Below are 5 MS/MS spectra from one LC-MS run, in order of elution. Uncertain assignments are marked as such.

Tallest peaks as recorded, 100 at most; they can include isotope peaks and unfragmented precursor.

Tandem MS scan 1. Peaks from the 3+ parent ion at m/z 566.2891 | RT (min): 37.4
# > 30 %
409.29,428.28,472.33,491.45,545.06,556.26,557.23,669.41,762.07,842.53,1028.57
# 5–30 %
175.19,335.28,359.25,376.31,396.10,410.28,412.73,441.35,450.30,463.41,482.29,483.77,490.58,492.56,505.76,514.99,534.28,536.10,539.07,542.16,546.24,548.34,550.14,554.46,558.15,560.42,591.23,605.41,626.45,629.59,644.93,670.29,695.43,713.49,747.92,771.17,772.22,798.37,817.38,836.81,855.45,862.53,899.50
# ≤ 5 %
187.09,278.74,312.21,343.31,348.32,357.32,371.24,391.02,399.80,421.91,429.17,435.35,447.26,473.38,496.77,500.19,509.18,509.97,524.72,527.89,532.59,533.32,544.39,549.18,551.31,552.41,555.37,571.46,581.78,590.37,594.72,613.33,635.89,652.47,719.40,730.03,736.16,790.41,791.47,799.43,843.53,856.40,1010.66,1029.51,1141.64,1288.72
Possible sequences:
#1 [TMT6plex]-EIPGSEGELM[Oxidation]PHR: 99%
Error: +0.1 ppm; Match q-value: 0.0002
Peaks accounted for:
| m/z | ion |
|---|---|
| 175.19 | y1 |
| 278.74 | y4++ |
| 312.21 | y2 |
| 335.28 | y5++ |
| 359.25 | b1 |
| 399.80 | y6++ |
| 409.29 | y3 |
| 410.28 | y3 isotope |
| 412.73 | b6-H2O++ |
| 421.91 | b6++ |
| 428.28 | y7++ |
| 450.30 | b7++ |
| 472.33 | b2 |
| 473.38 | b2 isotope |
| 514.99 | b8++ |
| 536.10 | y9++ |
| 556.26 | y4 |
| 560.42 | precursor-H2O+++ |
| 571.46 | b9++ |
| 613.33 | y11++ |
| 626.45 | b4 |
| 644.93 | b10++ |
| 669.41 | y5 |
| 670.29 | y5 isotope |
| 695.43 | b5-H2O |
| 713.49 | b5 |
| 762.07 | b12++ |
| 798.37 | y6 |
| 799.43 | y6 isotope |
| 842.53 | b6 |
| 843.53 | b6 isotope |
| 855.45 | y7 |
| 856.40 | y7 isotope |
| 899.50 | b7 |
| 1028.57 | b8 |
| 1029.51 | b8 isotope |
| 1141.64 | b9 |
| 1288.72 | b10 |

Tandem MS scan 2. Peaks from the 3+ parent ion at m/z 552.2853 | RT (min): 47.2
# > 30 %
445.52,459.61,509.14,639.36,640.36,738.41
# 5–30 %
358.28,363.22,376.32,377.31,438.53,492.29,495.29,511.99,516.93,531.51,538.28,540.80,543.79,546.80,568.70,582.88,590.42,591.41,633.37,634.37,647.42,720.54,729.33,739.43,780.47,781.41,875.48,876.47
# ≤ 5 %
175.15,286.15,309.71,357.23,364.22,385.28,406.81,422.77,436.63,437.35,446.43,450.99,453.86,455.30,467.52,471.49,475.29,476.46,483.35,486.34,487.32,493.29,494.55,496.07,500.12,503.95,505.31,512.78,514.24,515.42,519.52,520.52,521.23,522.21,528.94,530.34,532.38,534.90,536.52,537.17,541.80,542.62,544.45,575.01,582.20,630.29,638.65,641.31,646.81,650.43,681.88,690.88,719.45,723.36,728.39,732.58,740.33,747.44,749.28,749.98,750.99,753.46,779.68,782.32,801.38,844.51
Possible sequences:
#1 [TMT6plex]-SSTQFHVFESTR: 99%
Error: +1.6 ppm; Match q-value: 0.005
Peaks accounted for:
| m/z | ion |
|---|---|
| 363.22 | y3 |
| 364.22 | y3 isotope |
| 376.32 | a2 |
| 438.53 | y7++ |
| 459.61 | b6++ |
| 487.32 | b3-H2O |
| 492.29 | y4 |
| 493.29 | y4 isotope |
| 505.31 | b3 |
| 509.14 | b7++ |
| 633.37 | b4 |
| 634.37 | b4 isotope |
| 639.36 | y5 |
| 738.41 | y6 |
| 780.47 | b5 |
| 875.48 | y7 |

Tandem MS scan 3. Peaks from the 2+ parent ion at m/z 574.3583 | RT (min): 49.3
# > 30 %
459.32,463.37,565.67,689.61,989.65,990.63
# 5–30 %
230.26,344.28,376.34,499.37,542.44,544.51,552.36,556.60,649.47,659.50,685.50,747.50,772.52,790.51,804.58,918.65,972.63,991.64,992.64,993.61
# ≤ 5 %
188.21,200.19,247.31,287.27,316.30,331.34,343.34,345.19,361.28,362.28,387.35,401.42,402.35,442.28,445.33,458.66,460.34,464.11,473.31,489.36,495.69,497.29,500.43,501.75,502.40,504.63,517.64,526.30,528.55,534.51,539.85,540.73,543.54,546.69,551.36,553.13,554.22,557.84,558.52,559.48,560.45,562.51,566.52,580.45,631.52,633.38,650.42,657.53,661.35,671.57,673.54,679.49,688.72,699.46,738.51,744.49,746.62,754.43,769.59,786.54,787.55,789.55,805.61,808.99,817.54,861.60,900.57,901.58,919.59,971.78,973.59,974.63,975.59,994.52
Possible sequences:
#1 [TMT6plex]-GDLGLSK[TMT6plex]: 55%
#2 [TMT6plex]-GTTPVSK[TMT6plex]: 5%
Different peptides fit this precursor.
Peaks accounted for (best match):
| m/z | ion |
|---|---|
| 287.27 | b1 |
| 376.34 | y1 |
| 402.35 | b2 |
| 463.37 | y2 |
| 558.52 | y3-H2O |
| 559.48 | y3-NH3 |
| 565.67 | precursor-H2O++ |
| 633.38 | y4 |
| 657.53 | a5 |
| 685.50 | b5 |
| 746.62 | y5 |
| 772.52 | b6 |
| 861.60 | y6 |

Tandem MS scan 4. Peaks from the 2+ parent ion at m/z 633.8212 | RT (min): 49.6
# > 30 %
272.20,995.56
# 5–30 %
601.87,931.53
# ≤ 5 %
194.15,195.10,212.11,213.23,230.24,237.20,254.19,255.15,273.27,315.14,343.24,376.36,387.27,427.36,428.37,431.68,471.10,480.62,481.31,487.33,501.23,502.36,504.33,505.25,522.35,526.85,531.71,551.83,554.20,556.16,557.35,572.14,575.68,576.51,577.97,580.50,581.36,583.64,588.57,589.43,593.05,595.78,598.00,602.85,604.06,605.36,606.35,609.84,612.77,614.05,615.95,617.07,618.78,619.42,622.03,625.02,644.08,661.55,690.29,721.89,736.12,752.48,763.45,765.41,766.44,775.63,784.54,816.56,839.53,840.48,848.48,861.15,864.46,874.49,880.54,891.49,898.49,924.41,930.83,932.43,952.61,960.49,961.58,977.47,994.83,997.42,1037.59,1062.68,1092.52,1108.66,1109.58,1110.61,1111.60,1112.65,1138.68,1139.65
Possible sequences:
#1 [TMT6plex]-LQM[Oxidation]FDDPR: 90%
Error: +0.1 ppm; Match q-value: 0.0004
Peaks accounted for:
| m/z | ion |
|---|---|
| 272.20 | y2 |
| 625.02 | precursor-H2O++ |
| 880.54 | b5 |
| 995.56 | b6 |

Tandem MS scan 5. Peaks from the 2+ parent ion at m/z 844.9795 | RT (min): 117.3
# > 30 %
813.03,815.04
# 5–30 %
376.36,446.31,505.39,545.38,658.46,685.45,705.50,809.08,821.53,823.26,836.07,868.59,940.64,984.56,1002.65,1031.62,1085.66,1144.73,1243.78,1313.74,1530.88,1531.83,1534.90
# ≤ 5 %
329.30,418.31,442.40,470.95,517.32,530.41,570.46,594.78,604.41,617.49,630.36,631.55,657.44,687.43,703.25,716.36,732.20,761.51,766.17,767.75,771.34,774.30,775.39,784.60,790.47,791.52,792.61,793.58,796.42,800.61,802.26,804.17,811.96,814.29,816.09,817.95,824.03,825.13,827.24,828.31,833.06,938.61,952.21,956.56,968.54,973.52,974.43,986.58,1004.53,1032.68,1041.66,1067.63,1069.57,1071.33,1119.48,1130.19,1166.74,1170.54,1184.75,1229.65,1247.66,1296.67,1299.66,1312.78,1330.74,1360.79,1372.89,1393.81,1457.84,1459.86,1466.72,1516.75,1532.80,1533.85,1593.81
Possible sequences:
#1 [TMT6plex]-SEVLYYTVEK[TMT6plex]: 99%
Error: +0.4 ppm; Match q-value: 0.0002
Peaks accounted for:
| m/z | ion |
|---|---|
| 376.36 | y1 |
| 446.31 | b2 |
| 505.39 | y2 |
| 517.32 | a3 |
| 545.38 | b3 |
| 604.41 | y3 |
| 658.46 | b4 |
| 705.50 | y4 |
| 821.53 | b5 |
| 836.07 | precursor-H2O++ |
| 868.59 | y5 |
| 984.56 | b6 |
| 1031.62 | y6 |
| 1032.68 | y6 isotope |
| 1085.66 | b7 |
| 1144.73 | y7 |
| 1166.74 | b8-H2O |
| 1243.78 | y8 |
| 1296.67 | b9-NH3 |
| 1313.74 | b9 |

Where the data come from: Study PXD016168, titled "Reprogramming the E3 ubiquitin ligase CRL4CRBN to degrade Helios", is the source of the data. Species sampled: Homo sapiens. Recorded for this sample: run type: fraction series; strain: Jurkat; material: cells; health: T-cell acute lymphoblastic leukemia cell line; time: 4 hours; tmt channels: vehicle (DMSO) x3, ALV1 1 µM, ALV2 1 µM; fraction: 24. Digested with trypsin. MS/MS on Orbitrap Fusion Lumos, fragmentation by CID. Low-resolution MS/MS; allow 0.5 m/z on fragment masses.